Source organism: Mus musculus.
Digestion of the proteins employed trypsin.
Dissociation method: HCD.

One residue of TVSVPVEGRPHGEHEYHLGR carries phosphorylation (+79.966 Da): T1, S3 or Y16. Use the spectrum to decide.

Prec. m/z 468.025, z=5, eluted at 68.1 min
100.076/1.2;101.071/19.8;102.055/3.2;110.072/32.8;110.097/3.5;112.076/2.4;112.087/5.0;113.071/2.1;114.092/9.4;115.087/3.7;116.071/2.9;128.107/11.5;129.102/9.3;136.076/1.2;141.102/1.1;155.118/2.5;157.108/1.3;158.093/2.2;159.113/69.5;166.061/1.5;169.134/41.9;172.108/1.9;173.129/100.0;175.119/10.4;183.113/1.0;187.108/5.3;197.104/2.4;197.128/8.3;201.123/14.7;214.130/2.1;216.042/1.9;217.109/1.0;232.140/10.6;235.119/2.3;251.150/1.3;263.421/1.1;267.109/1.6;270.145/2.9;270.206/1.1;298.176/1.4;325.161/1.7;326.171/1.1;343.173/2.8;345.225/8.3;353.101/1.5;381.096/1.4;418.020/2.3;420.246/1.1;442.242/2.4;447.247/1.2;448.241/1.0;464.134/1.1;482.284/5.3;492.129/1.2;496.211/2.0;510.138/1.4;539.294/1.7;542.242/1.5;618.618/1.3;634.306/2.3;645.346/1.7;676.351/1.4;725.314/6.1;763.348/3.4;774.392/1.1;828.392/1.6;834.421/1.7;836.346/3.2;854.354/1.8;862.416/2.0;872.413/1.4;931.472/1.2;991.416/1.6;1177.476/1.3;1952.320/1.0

With the modification at Y16, the peptide reads TVSVPVEGRPHGEHEY[+79.9663]HLGR. The modification must be on Y16, not on S3, to fit y7(2+) at 496.211, y5 at 725.314 and y6 at 854.354. Evidence: b2 at 201.123, y7(2+) at 496.211 and y5 at 725.314. Fits Y16. Does not fit T1.

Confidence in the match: 99%
Identified fragments:
102.055  immonium E
110.072  immonium H
112.087  immonium R-17
136.076  immonium Y
157.108  y1-18
158.093  y1-17
159.113  VS-28 internal
169.134  VP-28 internal
173.129  a2
175.119  y1
183.113  b2-18
187.108  VS internal
197.128  VP internal
201.123  b2
214.130  y2-18
216.042  immonium Y(ph)
232.140  y2
235.119  PH internal
251.150  HL internal
267.109  EH internal
270.145  b3-18
325.161  EGR-18 internal
326.171  PVE internal
343.173  EGR internal
345.225  y3
353.101  Y[+79.9663]H-28 internal
381.096  Y[+79.9663]H internal
442.242  VEGR internal
448.241  GRPH internal
482.284  y4
492.129  HEY[+79.9663]-18 internal
496.211  y7(2+)
510.138  HEY[+79.9663] internal
539.294  PVEGR internal
542.242  y13(3+)
725.314  y5
836.346  y6-18
854.354  y6
991.416  y7
1177.476  y9